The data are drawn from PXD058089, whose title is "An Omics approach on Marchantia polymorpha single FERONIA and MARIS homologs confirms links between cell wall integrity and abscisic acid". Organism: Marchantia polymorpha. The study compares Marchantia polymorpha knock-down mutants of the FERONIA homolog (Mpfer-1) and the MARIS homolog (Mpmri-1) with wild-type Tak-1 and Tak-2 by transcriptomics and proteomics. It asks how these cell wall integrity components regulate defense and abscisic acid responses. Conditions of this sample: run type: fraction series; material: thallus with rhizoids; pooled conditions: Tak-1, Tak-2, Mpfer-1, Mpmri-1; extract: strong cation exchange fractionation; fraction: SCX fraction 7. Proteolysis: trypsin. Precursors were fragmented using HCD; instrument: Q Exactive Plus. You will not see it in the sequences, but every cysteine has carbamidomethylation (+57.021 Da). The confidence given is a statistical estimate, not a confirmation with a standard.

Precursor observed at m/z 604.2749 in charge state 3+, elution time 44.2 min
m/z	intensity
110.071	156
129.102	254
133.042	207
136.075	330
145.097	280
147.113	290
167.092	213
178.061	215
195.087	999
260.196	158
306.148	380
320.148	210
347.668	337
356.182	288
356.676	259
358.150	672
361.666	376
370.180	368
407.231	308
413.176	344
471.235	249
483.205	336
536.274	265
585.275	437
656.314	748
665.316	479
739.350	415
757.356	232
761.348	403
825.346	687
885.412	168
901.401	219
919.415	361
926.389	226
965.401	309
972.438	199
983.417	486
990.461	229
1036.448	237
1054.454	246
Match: GHYLNATAGTCEEM(ox)LK
Assignment confidence: near certain
Mods: oxidation on M14
Elemental formula: C75H119N21O27S2
Precursor mass error: +0.2 ppm
Explained intensity: 80%
Backbone bonds with an ion: 14 of 15
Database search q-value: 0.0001
Precursor neutral mass: 1809.803 Da
Marked peaks: 195.087 [b2]; 656.314 [b6]; 825.346 [y6]; 358.150 [b3]; 983.417 [y8]; 665.316 [y5]; 585.275 [b5]; 739.350 [b7-H2O]; 761.348 [y6-CH4SO]; 370.180 [b7-H2O²⁺]; 919.415 [y8-CH4SO]; 413.176 [y6²⁺]; 483.205 [y8-H2O²⁺]; 136.075 [Imm-Y]; 965.401 [y8-H2O]; 407.231 [y3]; 147.113 [y1]; 536.274 [y4]; 129.102 [y1-H2O]; 471.235 [b4]; 1054.454 [y9]; 1036.448 [y9-H2O]; 757.356 [b7]; 926.389 [y7]; 167.092 [a2]; 320.148 [b6-NH3²⁺]; 133.042 [Imm-C(cam)]; 885.412 [b9]; 260.196 [y2]; 110.071 [Imm-H]